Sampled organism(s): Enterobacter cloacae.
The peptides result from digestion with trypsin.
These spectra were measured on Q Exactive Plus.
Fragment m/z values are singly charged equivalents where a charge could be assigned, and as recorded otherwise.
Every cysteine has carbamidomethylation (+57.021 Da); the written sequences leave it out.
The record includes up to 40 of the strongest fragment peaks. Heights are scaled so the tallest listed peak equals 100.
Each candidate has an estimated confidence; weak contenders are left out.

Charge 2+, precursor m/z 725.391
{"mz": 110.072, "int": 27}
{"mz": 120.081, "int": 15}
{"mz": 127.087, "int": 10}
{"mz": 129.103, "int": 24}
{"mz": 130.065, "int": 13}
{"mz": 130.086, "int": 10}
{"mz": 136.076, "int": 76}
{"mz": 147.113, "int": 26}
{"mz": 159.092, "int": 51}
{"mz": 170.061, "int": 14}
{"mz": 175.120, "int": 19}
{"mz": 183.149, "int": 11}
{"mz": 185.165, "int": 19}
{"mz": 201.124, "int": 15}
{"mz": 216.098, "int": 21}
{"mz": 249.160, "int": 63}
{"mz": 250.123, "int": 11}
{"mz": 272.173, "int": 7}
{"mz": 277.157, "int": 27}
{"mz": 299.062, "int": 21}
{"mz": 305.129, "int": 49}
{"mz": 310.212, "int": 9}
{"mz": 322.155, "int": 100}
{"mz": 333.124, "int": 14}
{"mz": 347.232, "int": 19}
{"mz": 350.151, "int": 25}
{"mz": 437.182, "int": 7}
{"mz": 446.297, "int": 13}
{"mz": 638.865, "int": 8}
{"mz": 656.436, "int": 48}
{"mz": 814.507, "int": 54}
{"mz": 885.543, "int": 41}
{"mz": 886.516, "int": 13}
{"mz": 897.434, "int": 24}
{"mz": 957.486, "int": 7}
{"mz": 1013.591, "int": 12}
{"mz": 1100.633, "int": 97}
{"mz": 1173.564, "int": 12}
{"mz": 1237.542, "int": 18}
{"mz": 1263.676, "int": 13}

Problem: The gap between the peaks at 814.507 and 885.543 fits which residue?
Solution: The gap is 71.036, which matches alanine (A), residue mass 71.037.

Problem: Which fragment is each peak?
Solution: {"y1 +K": 147.113, "y3 +TV": 347.232, "y4 +V": 446.297, "y6 +PI": 656.436, "y8 +GT": 814.507, "y9 +A": 885.543, "y10 +Q": 1013.591, "y11 +S": 1100.633, "b2 +WY": 350.151, "b3 +S": 437.182, "y1-H2O": 129.103, "y1-NH3": 130.086, "a2": 322.155, "int(VT)": 201.124, "int(SQ)": 216.098, "int(PIV)": 310.212, "Y immonium": 136.076, "W immonium": 159.092}

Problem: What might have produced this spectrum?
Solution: WYSQAGTPIVTVK
Est. probability: 99%
Could also be: none

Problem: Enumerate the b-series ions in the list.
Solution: b2 and b3.

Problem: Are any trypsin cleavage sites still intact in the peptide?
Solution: Missed sites: 0.

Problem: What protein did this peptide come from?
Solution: Aminopeptidase N (pepN, A0AAW6S4K1), residues 439 to 451 (shared; other genes: 6).

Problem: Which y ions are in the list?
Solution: y1, y3, y4, y6, y8, y9, y10 and y11.